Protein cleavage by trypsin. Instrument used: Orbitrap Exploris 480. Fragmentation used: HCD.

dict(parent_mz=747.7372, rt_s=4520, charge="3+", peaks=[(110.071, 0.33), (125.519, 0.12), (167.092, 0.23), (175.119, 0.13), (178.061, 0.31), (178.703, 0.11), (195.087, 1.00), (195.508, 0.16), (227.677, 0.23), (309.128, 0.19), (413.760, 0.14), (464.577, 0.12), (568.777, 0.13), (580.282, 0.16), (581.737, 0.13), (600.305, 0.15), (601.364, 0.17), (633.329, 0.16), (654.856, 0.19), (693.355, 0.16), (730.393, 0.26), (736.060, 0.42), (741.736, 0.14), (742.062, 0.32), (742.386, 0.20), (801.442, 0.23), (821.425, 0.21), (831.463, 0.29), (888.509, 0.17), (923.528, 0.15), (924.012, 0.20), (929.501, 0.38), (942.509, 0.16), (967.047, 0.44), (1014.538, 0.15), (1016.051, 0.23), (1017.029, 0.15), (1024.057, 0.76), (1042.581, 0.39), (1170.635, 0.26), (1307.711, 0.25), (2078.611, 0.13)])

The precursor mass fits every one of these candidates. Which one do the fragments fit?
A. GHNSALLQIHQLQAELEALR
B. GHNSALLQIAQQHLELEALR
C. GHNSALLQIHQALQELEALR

The peptide is GHNSALLQIHQLQAELEALR (A). b and y ions with a match: 16 for A, 12 for B and 14 for C.

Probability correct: 0.99
Ions assigned:
195.087: b2
1024.057: y18²⁺
967.047: y17²⁺
1042.581: y9
929.501: y8
110.071: Imm-H
742.062: prec-NH3³⁺
831.463: y14²⁺
1170.635: y10
1307.711: y11
801.442: y7
167.092: a2
821.425: b8
309.128: b3
601.364: y5
693.355: b7
580.282: b6
923.528: y16²⁺
741.736: prec-H2O³⁺
175.119: y1